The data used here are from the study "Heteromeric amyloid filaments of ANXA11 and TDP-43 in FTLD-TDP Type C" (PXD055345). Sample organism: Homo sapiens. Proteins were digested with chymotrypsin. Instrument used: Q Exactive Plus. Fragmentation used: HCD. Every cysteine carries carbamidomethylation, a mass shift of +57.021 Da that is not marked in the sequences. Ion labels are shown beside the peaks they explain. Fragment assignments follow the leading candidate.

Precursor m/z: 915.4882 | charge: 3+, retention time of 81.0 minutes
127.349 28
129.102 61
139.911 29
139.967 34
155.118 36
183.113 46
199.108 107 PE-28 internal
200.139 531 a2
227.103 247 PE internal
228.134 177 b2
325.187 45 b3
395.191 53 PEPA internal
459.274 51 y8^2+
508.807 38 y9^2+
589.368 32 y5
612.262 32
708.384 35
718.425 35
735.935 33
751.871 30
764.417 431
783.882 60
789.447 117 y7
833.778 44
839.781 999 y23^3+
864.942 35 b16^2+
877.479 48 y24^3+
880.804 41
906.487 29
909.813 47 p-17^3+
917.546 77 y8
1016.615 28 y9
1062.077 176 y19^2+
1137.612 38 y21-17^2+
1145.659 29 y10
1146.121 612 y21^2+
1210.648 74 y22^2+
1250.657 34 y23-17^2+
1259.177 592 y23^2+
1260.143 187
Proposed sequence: NLPEPAPPRPSLSQDEVKAETIRSL
Est. probability: 90%
Alternatives: none close
Modified residues: none
Chemical formula: C119H198N34O40
Calculated monoisotopic mass: 2743.4505 Da
Error: -2.8 ppm
Share of listed intensity explained: 78%
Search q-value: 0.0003
Organism: Homo sapiens
Observed mass: 2743.443 Da
Order not shown by the fragments: P5-A6, P7-D15, A19-E20, T21-L25